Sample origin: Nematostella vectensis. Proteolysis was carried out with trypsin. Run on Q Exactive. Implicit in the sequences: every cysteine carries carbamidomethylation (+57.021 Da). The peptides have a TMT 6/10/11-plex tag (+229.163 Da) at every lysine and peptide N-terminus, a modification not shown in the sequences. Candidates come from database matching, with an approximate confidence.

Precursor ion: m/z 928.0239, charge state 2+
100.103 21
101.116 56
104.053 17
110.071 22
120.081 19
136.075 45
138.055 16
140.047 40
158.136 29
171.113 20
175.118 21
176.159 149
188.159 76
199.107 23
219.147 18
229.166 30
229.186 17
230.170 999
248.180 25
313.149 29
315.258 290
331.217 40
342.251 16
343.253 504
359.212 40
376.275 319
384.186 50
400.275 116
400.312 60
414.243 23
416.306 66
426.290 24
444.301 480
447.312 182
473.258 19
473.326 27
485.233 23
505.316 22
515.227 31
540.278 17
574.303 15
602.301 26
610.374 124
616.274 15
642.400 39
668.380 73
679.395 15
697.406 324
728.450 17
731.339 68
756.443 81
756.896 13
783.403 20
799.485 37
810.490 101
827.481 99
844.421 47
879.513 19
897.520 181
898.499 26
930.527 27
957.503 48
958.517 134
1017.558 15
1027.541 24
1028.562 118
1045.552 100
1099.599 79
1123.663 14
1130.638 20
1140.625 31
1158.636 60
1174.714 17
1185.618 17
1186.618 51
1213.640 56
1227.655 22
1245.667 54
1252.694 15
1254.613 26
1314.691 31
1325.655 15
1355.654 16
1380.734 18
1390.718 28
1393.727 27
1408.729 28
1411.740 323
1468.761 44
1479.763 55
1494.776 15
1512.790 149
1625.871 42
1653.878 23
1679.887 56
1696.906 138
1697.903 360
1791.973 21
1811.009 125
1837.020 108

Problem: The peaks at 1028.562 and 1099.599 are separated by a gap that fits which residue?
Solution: Observed difference: 71.037. Matching residue: alanine (A). Residue mass: 71.037.

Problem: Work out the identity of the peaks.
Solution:
y1 +K: 376.275
y2 +A: 447.312
y3 +Y: 610.374
y4 +S: 697.406
y5 +I: 810.490
y6 +S: 897.520
y7 +M: 1028.562
y8 +A: 1099.599
y9 +N: 1213.640
y10 +T: 1314.691
y11 +P: 1411.740
y12 +T: 1512.790
y12 2+: 756.896
b1 +I: 343.253
b2 +T: 444.301
b4 +PT: 642.400
b5 +N: 756.443
b6 +A: 827.481
b7 +M: 958.517
b8 +S: 1045.552
b9 +I: 1158.636
b10 +S: 1245.667
b11 +Y: 1408.729
b12 +A: 1479.763
y4-H2O: 679.395
y6-H2O: 879.513
y11-H2O: 1393.727
y12-H2O: 1494.776
b2-H2O: 426.290
b8-H2O: 1027.541
b9-H2O: 1140.625
b10-H2O: 1227.655
b11-H2O: 1390.718
a1: 315.258
a2: 416.306
a5: 728.450
a6: 799.485
a7: 930.527
a8: 1017.558
a9: 1130.638
a11: 1380.734
internal TP-CO: 171.113
internal TP: 199.107
internal PTN: 313.149
internal PTNA: 384.186
internal PTNAM: 515.227
M immonium: 104.053
Y immonium: 136.075
whole tag: 230.170

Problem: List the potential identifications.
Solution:
1. ITPTNAMSISYAK | 0.99

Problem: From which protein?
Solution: RRM domain-containing protein (NEMVEDRAFT_v1g85286, A7RKX3), residues 196 to 208.